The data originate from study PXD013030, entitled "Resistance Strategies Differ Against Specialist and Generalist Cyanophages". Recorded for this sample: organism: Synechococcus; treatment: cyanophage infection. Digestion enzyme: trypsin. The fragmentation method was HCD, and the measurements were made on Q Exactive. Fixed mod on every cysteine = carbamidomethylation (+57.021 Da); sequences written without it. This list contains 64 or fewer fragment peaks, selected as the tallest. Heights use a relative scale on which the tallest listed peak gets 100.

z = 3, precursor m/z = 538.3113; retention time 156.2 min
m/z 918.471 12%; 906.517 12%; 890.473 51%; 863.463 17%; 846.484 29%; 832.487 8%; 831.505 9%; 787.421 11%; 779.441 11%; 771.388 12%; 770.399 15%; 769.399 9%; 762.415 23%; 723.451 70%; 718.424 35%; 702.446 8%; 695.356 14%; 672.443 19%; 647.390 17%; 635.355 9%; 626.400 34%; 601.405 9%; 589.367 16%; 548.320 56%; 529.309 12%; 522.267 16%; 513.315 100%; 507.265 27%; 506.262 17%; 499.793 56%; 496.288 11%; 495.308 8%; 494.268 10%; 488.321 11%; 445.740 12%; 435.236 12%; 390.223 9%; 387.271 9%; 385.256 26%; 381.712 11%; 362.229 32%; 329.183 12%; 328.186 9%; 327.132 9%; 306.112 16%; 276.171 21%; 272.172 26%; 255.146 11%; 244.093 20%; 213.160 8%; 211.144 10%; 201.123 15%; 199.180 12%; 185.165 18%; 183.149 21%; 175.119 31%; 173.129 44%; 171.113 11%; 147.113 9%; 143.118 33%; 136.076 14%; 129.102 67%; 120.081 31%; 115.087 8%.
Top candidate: SPLHLVDQPLQLPR
Confidence: near certain, 99%
Other candidates: none found
Modifications: none
Monoisotopic mass: 1611.9097 Da
Mass error: +1.5 ppm
Intensity explained: 41%
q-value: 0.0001
Residues the ladder does not order: S1-H4
Annotated peaks:
m/z 918.471 12% <unassigned>; 906.517 12% <unassigned>; 890.473 51% <b_8>; 863.463 17% <unassigned>; 846.484 29% <unassigned>; 832.487 8% <unassigned>; 831.505 9% <unassigned>; 787.421 11% <unassigned>; 779.441 11% <unassigned>; 771.388 12% <unassigned>; 770.399 15% <unassigned>; 769.399 9% <unassigned>; 762.415 23% <b_7>; 723.451 70% <y_6>; 718.424 35% <unassigned>; 702.446 8% <unassigned>; 695.356 14% <unassigned>; 672.443 19% <unassigned>; 647.390 17% <b_6>; 635.355 9% <unassigned>; 626.400 34% <y_5>; 601.405 9% <unassigned>; 589.367 16% <unassigned>; 548.320 56% <b_5>; 529.309 12% <unassigned>; 522.267 16% <unassigned>; 513.315 100% <y_4>; 507.265 27% <unassigned>; 506.262 17% <unassigned>; 499.793 56% <unassigned>; 496.288 11% <y_4-NH3>; 495.308 8% <y_4-H2O>; 494.268 10% <b_9++>; 488.321 11% <unassigned>; 445.740 12% <b_8++>; 435.236 12% <b_4>; 390.223 9% <unassigned>; 387.271 9% <unassigned>; 385.256 26% <y_3>; 381.712 11% <b_7++>; 362.229 32% <y_6++>; 329.183 12% <unassigned>; 328.186 9% <internal-LVD>; 327.132 9% <unassigned>; 306.112 16% <unassigned>; 276.171 21% <unassigned>; 272.172 26% <y_2>; 255.146 11% <y_2-NH3>; 244.093 20% <unassigned>; 213.160 8% <unassigned>; 211.144 10% <unassigned>; 201.123 15% <unassigned>; 199.180 12% <unassigned>; 185.165 18% <unassigned>; 183.149 21% <unassigned>; 175.119 31% <y_1>; 173.129 44% <unassigned>; 171.113 11% <unassigned>; 147.113 9% <unassigned>; 143.118 33% <unassigned>; 136.076 14% <unassigned>; 129.102 67% <unassigned>; 120.081 31% <unassigned>; 115.087 8% <unassigned>.